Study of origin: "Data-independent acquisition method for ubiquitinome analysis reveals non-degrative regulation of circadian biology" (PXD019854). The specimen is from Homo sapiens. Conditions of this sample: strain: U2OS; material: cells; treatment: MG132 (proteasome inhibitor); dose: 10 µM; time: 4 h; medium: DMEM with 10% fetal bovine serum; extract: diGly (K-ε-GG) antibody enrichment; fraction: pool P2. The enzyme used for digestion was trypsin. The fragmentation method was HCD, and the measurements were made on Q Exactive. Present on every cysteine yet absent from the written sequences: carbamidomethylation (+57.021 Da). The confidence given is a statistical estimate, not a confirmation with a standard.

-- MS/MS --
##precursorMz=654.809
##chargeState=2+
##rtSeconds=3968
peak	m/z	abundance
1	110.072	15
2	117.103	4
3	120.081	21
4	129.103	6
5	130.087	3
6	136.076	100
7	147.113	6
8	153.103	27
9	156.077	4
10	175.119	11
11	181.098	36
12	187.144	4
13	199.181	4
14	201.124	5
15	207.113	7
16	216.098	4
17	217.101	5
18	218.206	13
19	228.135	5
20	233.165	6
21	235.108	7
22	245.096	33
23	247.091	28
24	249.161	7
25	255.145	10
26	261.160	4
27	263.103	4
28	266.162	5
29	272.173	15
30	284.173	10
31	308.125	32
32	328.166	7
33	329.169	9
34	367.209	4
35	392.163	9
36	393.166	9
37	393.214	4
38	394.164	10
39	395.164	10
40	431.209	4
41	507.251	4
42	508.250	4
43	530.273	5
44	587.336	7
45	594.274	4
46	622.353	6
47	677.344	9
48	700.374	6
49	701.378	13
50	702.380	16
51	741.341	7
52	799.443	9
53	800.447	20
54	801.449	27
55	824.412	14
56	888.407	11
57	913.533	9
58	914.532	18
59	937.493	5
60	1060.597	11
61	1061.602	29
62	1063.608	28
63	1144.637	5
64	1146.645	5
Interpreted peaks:
y1+ +K	147.113
y2+ +H	284.173
y3+ +M[Oxidation]	431.209
y4+ +Y	594.274
y5+ +F	741.341
y6+ +F	888.407
b3+ +SGY	308.125
y1-H2O+	129.103
y1-NH3+	130.087
y2-H2O+	266.162
y3-CH4SO+	367.209
y4-CH4SO+	530.273
y5-CH4SO+	677.344
y6-CH4SO+	824.412
y7-CH4SO+	937.493
immonium H	110.072
immonium F	120.081
immonium Y	136.076
Candidate sequences:
1) SGYIFFYM[Oxidation]HK (prob. 0.99)
PTMs: oxidation on M8
Molecular formula: C64H85N13O15S
Protein match: Ubiquitin carboxyl-terminal hydrolase 37 (USP37, Q86T82)
Position in protein: 942-951
Measured neutral mass: 1307.603 Da